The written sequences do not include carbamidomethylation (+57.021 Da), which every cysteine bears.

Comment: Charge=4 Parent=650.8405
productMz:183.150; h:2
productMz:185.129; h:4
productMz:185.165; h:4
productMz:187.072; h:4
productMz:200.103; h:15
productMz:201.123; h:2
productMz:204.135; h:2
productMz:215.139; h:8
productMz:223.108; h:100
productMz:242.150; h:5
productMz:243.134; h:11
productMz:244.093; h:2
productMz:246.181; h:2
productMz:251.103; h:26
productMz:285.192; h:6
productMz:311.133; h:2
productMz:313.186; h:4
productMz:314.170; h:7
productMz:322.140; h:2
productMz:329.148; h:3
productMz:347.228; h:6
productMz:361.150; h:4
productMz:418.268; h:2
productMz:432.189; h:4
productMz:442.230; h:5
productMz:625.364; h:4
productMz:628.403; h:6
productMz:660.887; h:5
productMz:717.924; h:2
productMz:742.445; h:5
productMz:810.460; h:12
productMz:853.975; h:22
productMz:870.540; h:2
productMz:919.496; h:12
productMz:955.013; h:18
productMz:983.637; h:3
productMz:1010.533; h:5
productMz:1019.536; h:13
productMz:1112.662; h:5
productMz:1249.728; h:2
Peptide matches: {"SYAGALEAMSGEIAHELKNPLATVK": 0.99}
Formula: C114H186N30O37S | Theoretical neutral mass: 2599.3316 Da | Error: +0.5 ppm | Share of listed intensity explained: 91% | Bonds covered: 16 of 24 | Protein's organism: Myxococcus xanthus | Observed mass: 2599.333 Da | Order taken from the database: S1-Y2, G4-L6, G11-I13, E16-L17, P20-L21, V24-K25
Fragment ions:
- 185.129: AL internal
- 187.072: GE internal
- 200.103: AGA internal
- 201.123: y4-NH3²⁺
- 215.139: LE-CO internal
- 223.108: a2
- 242.150: GAL internal
- 243.134: LE internal
- 246.181: y2
- 251.103: b2
- 313.186: AGAL internal
- 314.170: ALE internal
- 322.140: b3
- 347.228: y3
- 361.150: b4-H2O
- 418.268: y4
- 432.189: b5-H2O
- 625.364: y11²⁺
- 628.403: y6
- 660.887: y12²⁺
- 742.445: y7
- 810.460: y15²⁺
- 853.975: y16²⁺
- 870.540: y8
- 919.496: y17²⁺
- 955.013: y18²⁺
- 1010.533: y19-H2O²⁺
- 1019.536: y19²⁺
- 1112.662: y10
- 1249.728: y11

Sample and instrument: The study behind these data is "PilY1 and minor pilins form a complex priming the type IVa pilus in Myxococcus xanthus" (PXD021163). organism=Myxococcus xanthus DK 1622. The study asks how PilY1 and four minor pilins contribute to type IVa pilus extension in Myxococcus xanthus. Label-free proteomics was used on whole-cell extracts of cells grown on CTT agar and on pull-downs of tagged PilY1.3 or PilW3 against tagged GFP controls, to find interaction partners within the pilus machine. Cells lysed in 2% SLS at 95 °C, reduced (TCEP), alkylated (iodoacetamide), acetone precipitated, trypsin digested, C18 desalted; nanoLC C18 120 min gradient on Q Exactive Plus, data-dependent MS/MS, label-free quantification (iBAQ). Sample details: strain: DK1622 derivative. Proteins were proteolysed with trypsin.